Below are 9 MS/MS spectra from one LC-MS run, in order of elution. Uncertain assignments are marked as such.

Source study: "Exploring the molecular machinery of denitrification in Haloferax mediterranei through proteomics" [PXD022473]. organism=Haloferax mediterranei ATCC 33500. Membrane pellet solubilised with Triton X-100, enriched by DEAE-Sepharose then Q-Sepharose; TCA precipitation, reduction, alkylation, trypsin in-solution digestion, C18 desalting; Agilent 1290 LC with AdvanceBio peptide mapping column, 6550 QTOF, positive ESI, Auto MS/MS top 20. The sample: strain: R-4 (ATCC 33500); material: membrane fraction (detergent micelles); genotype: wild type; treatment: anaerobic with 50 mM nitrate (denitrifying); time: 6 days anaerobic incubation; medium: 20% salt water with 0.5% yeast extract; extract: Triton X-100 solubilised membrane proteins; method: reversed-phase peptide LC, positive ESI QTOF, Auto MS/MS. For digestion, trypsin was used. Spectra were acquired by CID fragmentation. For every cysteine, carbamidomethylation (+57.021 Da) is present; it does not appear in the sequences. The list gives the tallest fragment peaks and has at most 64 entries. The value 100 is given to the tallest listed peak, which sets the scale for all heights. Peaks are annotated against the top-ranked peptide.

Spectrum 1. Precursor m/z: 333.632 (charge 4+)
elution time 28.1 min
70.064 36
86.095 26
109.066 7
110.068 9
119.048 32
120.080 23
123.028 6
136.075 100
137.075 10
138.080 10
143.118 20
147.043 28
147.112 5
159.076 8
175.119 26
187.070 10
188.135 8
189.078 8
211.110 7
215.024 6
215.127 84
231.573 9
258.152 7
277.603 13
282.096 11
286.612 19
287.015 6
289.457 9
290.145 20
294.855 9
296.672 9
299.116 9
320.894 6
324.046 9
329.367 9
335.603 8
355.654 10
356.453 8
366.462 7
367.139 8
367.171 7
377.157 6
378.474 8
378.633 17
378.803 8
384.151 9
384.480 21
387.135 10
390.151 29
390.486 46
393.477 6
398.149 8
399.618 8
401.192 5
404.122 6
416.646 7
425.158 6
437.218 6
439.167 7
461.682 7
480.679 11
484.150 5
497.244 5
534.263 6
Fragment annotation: P immonium (70.064), F immonium (120.080), Y immonium (136.075), y1 (175.119), y2 (290.145), p-NH3^4 (329.367), y6-H2O^2 (378.633), y10^3 (390.151), b7^2 (399.618), y3 (437.218), y8^2 (480.679), y4 (534.263)
Proposed sequence: YAHGESDPFDR, carrying a calcium ion in place of two protons (+37.947 Da) at an undetermined site (0.90)
Protein match: 4Fe-4S dicluster domain-containing protein (hdrD, I3R150)
Location: 47-57
Organism: Haloferax mediterranei

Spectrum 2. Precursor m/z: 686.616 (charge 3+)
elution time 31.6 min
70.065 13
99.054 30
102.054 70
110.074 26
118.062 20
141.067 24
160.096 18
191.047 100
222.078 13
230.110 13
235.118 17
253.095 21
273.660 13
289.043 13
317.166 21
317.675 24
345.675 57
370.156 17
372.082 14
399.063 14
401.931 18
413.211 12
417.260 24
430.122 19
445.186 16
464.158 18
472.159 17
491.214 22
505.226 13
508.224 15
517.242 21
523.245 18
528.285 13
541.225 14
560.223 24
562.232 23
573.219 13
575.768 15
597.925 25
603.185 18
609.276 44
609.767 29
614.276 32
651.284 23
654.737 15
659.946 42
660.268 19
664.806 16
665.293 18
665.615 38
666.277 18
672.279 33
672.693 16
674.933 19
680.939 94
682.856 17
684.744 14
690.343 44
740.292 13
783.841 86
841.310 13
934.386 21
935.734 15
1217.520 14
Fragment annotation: no assignments
Proposed sequence: unidentified

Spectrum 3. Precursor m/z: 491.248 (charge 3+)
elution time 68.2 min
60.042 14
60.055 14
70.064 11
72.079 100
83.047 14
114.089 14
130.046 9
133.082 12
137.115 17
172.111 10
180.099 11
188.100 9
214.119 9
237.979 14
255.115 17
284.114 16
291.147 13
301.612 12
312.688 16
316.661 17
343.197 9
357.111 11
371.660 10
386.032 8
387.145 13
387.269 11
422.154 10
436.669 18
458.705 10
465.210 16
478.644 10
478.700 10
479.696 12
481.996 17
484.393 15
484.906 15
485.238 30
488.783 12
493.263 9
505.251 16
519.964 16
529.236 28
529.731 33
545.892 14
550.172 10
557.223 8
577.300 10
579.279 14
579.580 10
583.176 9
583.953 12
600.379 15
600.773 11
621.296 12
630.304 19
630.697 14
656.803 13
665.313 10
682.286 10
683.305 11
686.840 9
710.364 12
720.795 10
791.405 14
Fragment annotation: V immonium (72.079), b2 (214.119), y3 (387.269), p-H2O^3 (485.238), y10^2 (579.279), y5 (600.379), y11-NH3^2 (621.296), y12^2 (686.840)
Proposed sequence: VNTGGYIENVLVR plus a calcium ion in place of two protons (+37.947 Da), site not determined (0.30)

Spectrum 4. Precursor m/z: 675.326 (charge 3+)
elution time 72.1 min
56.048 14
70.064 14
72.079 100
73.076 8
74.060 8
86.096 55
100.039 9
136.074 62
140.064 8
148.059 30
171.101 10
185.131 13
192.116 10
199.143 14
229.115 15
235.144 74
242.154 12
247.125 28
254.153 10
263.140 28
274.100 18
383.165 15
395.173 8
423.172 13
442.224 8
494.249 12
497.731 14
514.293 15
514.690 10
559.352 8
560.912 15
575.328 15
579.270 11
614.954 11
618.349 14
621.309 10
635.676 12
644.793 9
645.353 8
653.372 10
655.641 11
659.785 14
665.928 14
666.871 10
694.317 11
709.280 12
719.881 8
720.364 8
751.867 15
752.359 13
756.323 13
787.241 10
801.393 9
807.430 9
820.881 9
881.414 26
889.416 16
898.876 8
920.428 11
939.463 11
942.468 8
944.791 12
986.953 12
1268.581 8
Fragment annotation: P immonium (70.064), V immonium (72.079), L/I immonium (86.096), Y immonium (136.074), y1 (148.059), int. VV (199.143), y2-H2O (229.115), a2 (235.144), y2 (247.125), b2 (263.140), a3 (395.173), b3 (423.172), y14^2 (751.867), y15^2 (801.393), y16^2 (881.414), b16^2 (889.416)
Proposed sequence: YVCVPHEQLGM[Oxidation]VGAVVVE with a sodium ion in place of a proton (+21.982 Da) (unlocalised) (0.35)

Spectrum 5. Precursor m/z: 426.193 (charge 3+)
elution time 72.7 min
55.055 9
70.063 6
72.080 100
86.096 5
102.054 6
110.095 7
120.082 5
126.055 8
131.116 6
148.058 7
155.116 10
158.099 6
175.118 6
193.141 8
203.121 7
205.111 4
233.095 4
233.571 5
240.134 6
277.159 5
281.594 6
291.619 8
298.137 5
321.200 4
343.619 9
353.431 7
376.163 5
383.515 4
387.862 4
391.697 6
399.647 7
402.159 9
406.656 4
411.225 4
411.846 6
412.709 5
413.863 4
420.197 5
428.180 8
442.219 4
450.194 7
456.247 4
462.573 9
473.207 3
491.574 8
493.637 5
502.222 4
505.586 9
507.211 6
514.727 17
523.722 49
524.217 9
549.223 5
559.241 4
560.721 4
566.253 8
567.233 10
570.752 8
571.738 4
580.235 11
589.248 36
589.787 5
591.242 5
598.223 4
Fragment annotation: no assignments
Proposed sequence: no confident match

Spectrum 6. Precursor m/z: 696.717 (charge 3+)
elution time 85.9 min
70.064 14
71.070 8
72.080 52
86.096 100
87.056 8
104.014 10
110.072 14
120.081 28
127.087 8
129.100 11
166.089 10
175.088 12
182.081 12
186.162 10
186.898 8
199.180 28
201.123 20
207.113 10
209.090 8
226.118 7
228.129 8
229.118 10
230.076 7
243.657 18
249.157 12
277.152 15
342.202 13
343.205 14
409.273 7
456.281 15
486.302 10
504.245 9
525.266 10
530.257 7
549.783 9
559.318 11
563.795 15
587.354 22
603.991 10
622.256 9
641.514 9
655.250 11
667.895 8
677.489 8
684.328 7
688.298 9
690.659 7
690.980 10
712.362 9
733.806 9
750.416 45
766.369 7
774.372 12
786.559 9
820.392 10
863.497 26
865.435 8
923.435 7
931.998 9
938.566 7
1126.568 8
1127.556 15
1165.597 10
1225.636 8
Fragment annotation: P immonium (70.064), V immonium (72.080), L/I immonium (86.096), N immonium (87.056), F immonium (120.081), a2 (127.087), b3 (226.118), y4^2 (243.657), y4 (486.302), b12^2 (563.795), y5 (587.354), y6 (750.416), b8 (766.369), y7 (863.497), y17^2 (931.998), b12 (1126.568), b13 (1225.636)
Proposed sequence: GPAPGTK[Carbamyl]NVFGGVLYTPTIR (0.30)

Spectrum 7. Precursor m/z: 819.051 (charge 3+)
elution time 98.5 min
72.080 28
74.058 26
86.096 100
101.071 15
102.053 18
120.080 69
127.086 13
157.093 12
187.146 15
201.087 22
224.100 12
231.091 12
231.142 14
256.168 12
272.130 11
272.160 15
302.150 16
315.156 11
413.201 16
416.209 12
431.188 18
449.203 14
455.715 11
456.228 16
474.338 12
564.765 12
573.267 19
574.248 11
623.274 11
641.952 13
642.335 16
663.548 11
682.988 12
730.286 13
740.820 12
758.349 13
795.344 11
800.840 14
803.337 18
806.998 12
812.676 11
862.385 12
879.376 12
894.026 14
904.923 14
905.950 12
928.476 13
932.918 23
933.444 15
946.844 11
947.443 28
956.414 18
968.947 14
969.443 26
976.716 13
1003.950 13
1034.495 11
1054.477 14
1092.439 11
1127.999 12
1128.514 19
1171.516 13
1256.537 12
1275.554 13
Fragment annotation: V immonium (72.080), L/I immonium (86.096), a1 (102.053), F immonium (120.080), b2 (201.087), int. VAT (272.160), b4-H2O (431.188), b4 (449.203), b6-H2O (573.267), y17^2 (932.918), b10-H2O (933.444), y8 (947.443), y19^2 (1003.950), y9 (1034.495), y20^2 (1054.477), y21^2 (1127.999), b13-H2O (1256.537)
Proposed sequence: EAFTAAGFGVATEFSPSEMLNEK + a sodium ion in place of a proton (+21.982 Da) (site open) (0.40)

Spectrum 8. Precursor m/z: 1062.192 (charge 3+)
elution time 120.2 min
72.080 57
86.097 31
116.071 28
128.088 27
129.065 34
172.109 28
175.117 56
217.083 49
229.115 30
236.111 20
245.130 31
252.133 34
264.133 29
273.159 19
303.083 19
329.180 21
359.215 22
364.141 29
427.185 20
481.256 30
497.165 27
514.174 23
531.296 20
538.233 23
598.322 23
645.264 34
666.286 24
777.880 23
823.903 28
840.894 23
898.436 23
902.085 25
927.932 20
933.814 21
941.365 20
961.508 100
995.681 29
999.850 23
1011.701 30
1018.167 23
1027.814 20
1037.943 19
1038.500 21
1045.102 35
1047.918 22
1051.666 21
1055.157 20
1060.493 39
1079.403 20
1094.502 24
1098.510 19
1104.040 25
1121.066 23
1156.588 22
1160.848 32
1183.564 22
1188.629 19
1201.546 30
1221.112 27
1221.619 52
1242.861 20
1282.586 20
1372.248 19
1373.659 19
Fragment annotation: V immonium (72.080), L/I immonium (86.097), y1 (175.117), b2 (217.083), int. TVQ (329.180), b4-H2O (427.185), y9^2 (481.256), b6 (645.264), y9 (961.508), y21^2 (1121.066), y22^2 (1156.588), y11 (1188.629), y23^2 (1221.112), y23^2 M+1 (1221.619)
Proposed sequence: SEIDEAVEAIETLETGSTVQVPLGGDAYLR plus a sodium ion in place of a proton (+21.982 Da), site not determined (0.40)

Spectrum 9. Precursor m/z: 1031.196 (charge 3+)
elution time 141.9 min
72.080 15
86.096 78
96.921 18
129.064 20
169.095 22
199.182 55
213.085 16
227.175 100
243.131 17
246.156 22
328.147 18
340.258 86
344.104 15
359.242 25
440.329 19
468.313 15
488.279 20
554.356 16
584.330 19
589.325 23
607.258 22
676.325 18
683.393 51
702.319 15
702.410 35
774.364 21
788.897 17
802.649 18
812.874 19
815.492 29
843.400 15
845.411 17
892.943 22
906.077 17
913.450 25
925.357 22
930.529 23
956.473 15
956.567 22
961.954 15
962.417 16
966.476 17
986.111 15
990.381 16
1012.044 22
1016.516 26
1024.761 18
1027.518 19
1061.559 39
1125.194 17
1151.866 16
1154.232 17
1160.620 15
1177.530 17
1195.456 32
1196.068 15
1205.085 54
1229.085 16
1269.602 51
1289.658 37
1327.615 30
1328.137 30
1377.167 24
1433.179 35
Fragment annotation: V immonium (72.080), L/I immonium (86.096), a2 (199.182), int. DP (213.085), b2 (227.175), int. EI (243.131), y2 (246.156), int. EPT (328.147), b3 (340.258), y3 (359.242), y4 (488.279), b5 (554.356), y5 (589.325), b6 (683.393), y6 (702.410), y14^2 (788.897), y7 (815.492), y8 (930.529), y17-NH3^2 (961.954), y9 (1061.559), y10 (1160.620), y22-H2O^2 (1196.068), y22^2 (1205.085), y23^2 (1269.602), y11 (1289.658), y26^2 (1433.179)
Proposed sequence: ILLVDEPTSALDPETSVEVMDLLTEIAR with a sodium ion in place of a proton (+21.982 Da) (unlocalised) (0.90)
Protein match: Phosphonate ABC transporter ATP-binding protein (phnC2, I3R6I6)
Location: 166-193
Organism: Haloferax mediterranei